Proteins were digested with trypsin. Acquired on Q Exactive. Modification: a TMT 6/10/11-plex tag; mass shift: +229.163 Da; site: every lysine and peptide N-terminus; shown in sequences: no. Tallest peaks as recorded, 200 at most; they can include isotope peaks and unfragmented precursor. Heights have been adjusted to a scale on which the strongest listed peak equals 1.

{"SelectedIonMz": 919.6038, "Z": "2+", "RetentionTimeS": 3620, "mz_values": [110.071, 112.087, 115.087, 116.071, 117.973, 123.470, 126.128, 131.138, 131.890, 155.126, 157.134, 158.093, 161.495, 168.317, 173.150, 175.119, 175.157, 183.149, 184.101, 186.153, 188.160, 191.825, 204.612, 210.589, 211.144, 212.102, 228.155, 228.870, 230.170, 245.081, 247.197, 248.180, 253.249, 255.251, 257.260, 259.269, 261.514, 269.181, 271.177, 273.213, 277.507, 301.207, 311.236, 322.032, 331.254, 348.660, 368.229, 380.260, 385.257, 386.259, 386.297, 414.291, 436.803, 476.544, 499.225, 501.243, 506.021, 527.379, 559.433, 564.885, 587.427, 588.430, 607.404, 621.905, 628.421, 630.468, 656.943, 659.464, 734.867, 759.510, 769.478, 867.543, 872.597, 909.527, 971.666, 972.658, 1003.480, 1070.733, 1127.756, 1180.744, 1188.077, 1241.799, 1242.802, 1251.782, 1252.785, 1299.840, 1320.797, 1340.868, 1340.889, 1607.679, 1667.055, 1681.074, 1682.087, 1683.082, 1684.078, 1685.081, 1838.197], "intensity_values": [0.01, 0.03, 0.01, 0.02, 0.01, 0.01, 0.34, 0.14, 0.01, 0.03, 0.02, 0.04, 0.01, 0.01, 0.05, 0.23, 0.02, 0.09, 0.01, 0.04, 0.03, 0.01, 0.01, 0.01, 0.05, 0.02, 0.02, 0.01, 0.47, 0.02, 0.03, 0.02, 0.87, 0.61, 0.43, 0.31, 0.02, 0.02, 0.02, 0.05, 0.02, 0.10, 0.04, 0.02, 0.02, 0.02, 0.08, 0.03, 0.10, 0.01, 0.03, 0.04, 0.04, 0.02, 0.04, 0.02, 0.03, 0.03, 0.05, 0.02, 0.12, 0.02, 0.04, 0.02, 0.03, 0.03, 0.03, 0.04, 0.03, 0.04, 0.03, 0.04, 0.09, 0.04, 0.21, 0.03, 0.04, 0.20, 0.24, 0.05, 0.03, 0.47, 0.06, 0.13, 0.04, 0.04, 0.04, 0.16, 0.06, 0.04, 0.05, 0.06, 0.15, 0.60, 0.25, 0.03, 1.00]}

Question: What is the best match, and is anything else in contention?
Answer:
1) KATLVVGNVLPLR - 99%

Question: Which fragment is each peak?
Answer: 112.087 (imm. R-NH3), 126.128 (tag reporter), 131.138 (tag reporter), 158.093 (y1-NH3), 175.119 (y1), 230.170 (intact tag), 271.177 (y2-NH3), 368.229 (y3-NH3), 385.257 (y3), 386.259 (y3 iso1), 559.433 (a1), 587.427 (b1), 588.430 (b1 iso1), 630.468 (a2), 759.510 (b3), 867.543 (y8), 872.597 (b4), 971.666 (b5), 1070.733 (b6), 1127.756 (b7), 1180.744 (y11), 1241.799 (b8), 1242.802 (b8 iso1), 1251.782 (y12), 1252.785 (y12 iso1), 1340.868 (b9), 1838.197 (precursor)

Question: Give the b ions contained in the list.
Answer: b1, b3, b4, b5, b6, b7, b8 and b9.

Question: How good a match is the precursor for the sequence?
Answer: Theoretical m/z 919.6032; mass error +0.6 ppm.

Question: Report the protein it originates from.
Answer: 60S ribosomal protein L8-3 (KIW84_033644, A0A9D4XWB9, Pisum sativum), residues 93 to 105.

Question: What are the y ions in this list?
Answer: y1, y3, y8, y11 and y12.